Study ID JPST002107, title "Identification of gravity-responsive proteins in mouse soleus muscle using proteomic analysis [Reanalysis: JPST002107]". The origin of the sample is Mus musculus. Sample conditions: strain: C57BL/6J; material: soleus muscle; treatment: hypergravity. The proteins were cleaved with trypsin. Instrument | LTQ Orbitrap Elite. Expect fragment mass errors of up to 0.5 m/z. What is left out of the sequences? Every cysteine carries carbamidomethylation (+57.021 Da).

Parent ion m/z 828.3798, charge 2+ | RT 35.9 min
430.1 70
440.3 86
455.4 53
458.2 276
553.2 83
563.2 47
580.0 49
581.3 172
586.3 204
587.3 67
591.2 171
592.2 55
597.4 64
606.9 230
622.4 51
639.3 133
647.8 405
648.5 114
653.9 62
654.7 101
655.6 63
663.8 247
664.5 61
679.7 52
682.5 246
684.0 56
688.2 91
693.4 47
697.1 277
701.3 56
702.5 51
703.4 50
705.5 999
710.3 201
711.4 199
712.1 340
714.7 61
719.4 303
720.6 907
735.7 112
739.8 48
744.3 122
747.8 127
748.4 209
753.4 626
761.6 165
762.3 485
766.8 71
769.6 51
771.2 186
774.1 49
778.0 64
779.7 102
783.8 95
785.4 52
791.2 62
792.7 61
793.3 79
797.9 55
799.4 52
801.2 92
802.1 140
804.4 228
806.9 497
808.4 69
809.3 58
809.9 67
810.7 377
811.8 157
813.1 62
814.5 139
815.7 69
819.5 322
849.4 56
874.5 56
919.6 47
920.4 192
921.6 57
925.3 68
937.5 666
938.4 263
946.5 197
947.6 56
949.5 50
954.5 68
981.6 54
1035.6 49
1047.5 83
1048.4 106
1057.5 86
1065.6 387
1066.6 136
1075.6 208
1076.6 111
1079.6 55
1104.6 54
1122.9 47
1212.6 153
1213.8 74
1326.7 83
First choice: TDLNHENLKGGDDLD
ID confidence: 99%
Other candidates: none
Mods: none; Molecular formula: C67H106N20O29; Intensity explained: 46%; From protein: Creatine kinase M-type (Ckm, P07310); Location: 108-122; Neutral mass: 1654.745 Da; Peptide ends: one end was not made by the enzyme; Residues the ladder does not order: T1-D2, N7-L8, G10-D12, L14-D15
Peak identities: b5-H2O = 563.2 | b5 = 581.3 | y6 = 591.2 | y6+i = 592.2 | y11^2 = 606.9 | b12^2 = 647.8 | y12^2 = 663.8 | b6-NH3 = 693.4 | y7-H2O = 701.3 | b13^2 = 705.5 | b6 = 710.3 | y7 = 719.4 | y13^2 = 720.6 | y8-H2O = 814.5 | p-H2O^2 = 819.5 | b8-NH3 = 920.4 | b8-NH3+i = 921.6 | b8 = 937.5 | b8+i = 938.4 | y9 = 946.5 | y9+i = 947.6 | b9-H2O = 1047.5 | y10-H2O = 1057.5 | b9 = 1065.6 | b9+i = 1066.6 | y10 = 1075.6 | y10+i = 1076.6 | b10-H2O = 1104.6 | y11 = 1212.6 | y11+i = 1213.8 | y12 = 1326.7